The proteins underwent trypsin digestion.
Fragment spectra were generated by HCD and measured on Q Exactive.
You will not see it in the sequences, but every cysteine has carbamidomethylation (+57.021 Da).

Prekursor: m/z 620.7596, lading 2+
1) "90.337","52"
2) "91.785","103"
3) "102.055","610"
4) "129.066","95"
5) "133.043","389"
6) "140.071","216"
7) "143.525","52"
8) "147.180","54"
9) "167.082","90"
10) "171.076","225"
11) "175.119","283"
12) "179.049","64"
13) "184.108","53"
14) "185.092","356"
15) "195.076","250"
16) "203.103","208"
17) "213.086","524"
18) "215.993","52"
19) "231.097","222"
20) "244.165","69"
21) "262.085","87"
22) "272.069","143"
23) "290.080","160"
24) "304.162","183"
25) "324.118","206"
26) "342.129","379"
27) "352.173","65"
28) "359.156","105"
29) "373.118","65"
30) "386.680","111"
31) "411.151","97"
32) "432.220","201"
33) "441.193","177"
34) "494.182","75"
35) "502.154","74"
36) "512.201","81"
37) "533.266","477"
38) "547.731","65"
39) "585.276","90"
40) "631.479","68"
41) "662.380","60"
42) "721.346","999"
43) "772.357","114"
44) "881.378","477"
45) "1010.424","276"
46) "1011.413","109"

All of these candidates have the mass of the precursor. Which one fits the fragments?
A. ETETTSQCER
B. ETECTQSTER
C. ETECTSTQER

C, which is ETECTSTQER.

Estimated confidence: very high
Fragment annotation: a1 at 102.055; imm(C(cam)) at 133.043; y1 at 175.119; a2 at 203.103; b2-H2O at 213.086; b2 at 231.097; int. CT at 262.085; int. EC-H2O at 272.069; int. EC at 290.080; y2 at 304.162; b3-H2O at 342.129; y6-H2O++ at 352.173; int. TQE at 359.156; y3 at 432.220; y7++ at 441.193; y4 at 533.266; y6 at 721.346; y7 at 881.378; y8 at 1010.424